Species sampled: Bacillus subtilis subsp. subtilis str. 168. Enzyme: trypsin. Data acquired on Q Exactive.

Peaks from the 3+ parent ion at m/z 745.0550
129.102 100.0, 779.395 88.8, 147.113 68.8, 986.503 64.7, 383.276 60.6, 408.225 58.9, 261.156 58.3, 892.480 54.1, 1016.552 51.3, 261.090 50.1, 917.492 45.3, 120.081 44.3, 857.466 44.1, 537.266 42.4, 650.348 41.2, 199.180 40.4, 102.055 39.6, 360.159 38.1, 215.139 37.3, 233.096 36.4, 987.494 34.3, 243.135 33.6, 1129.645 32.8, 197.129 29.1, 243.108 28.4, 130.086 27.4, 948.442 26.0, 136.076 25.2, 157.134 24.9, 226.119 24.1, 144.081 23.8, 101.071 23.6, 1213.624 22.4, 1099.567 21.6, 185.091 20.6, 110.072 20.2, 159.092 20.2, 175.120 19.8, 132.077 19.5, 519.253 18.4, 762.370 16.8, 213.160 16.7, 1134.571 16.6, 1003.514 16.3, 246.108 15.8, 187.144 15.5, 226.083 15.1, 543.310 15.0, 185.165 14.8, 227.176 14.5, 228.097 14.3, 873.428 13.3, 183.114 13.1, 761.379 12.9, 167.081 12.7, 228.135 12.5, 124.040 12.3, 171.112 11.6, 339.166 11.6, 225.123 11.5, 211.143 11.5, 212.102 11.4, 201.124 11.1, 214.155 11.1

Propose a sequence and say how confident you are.
ILRPTM[Oxidation]EELNQIELEFNK
Chance of being right: 0.98

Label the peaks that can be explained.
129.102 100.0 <y1-H2O>, 779.395 88.8 <y6>, 147.113 68.8 <y1>, 986.503 64.7 <b8>, 383.276 60.6 <b3>, 408.225 58.9 <y3>, 261.156 58.3 <y2>, 892.480 54.1 <y7>, 1016.552 51.3 <none>, 261.090 50.1 <none>, 917.492 45.3 <none>, 120.081 44.3 <imm. F>, 857.466 44.1 <none>, 537.266 42.4 <y4>, 650.348 41.2 <y5>, 199.180 40.4 <a2>, 102.055 39.6 <imm. E>, 360.159 38.1 <none>, 215.139 37.3 <internal EL-CO>, 233.096 36.4 <none>, 987.494 34.3 <none>, 243.135 33.6 <internal EL>, 1129.645 32.8 <none>, 197.129 29.1 <none>, 243.108 28.4 <internal NQ>, 130.086 27.4 <y1-NH3>, 948.442 26.0 <none>, 136.076 25.2 <none>, 157.134 24.9 <none>, 226.119 24.1 <none>, 144.081 23.8 <none>, 101.071 23.6 <imm. Q>, 1213.624 22.4 <b10>, 1099.567 21.6 <none>, 185.091 20.6 <none>, 110.072 20.2 <none>, 159.092 20.2 <none>, 175.120 19.8 <none>, 132.077 19.5 <none>, 519.253 18.4 <y4-H2O>, 762.370 16.8 <y6-NH3>, 213.160 16.7 <none>, 1134.571 16.6 <y9>, 1003.514 16.3 <y8-NH3>, 246.108 15.8 <none>, 187.144 15.5 <none>, 226.083 15.1 <none>, 543.310 15.0 <none>, 185.165 14.8 <none>, 227.176 14.5 <b2>, 228.097 14.3 <none>, 873.428 13.3 <none>, 183.114 13.1 <none>, 761.379 12.9 <y6-H2O>, 167.081 12.7 <none>, 228.135 12.5 <internal LN>, 124.040 12.3 <none>, 171.112 11.6 <none>, 339.166 11.6 <none>, 225.123 11.5 <internal EL-H2O>, 211.143 11.5 <none>, 212.102 11.4 <none>, 201.124 11.1 <none>, 214.155 11.1 <none>